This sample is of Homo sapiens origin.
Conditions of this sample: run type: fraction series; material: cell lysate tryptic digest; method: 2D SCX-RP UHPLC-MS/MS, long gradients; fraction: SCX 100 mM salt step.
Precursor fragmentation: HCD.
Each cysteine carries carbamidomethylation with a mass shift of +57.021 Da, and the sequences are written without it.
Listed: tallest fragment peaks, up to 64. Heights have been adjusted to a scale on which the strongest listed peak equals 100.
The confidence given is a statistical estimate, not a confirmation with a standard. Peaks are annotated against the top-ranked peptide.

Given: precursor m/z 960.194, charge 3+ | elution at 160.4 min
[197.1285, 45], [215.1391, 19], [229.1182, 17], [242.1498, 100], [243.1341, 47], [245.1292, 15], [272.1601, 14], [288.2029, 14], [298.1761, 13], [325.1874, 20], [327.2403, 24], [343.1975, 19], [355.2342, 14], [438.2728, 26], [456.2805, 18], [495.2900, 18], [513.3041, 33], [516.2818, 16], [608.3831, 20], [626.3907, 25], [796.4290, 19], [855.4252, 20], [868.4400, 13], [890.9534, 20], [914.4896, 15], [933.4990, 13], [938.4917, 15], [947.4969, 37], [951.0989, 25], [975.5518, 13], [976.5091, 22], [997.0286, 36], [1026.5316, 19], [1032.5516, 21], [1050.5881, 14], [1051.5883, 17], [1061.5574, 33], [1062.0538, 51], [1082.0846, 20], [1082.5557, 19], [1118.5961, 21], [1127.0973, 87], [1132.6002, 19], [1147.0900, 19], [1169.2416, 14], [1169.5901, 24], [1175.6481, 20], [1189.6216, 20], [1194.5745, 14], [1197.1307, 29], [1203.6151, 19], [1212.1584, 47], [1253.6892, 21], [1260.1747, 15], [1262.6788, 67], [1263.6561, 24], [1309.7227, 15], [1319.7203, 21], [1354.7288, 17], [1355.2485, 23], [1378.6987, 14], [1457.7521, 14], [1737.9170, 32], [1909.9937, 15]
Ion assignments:
796.4290: y7
938.4917: y9 +AA
1051.5883: y10 +L
1737.9170: y16
1909.9937: y18 +TA
1127.0973: y21²⁺ +PFV
1212.1584: y23²⁺ +GL
1262.6788: y24²⁺ +T
1354.7288: y26²⁺ +AL
242.1498: b3 +VAA
355.2342: b4 +L
456.2805: b5 +T
513.3041: b6 +G
626.3907: b7 +L
914.4896: b18²⁺
1260.1747: b25²⁺
1309.7227: b26²⁺ +V
243.1341: y2-H2O
1118.5961: y21-NH3²⁺
1253.6892: y24-H2O²⁺
438.2728: b5-H2O
495.2900: b6-H2O
608.3831: b7-H2O
327.2403: a4
197.1285: int LT-H2O
215.1391: int LT
229.1182: int VE
245.1292: int PF
272.1601: int LTG
343.1975: int ALTG
516.2818: int PFVTA
Proposed peptides:
1. VAALTGLPFVTAPNKFEALAAHDALVEL, strong, 90%
Calculated mass: 2877.5640 Da
Cleavages seen: 13 of 27
Observed mass: 2877.560 Da
Order not shown by the fragments: V1-A2, P8-V10, T11-A12, P13-A18, H22-L25, E27-L28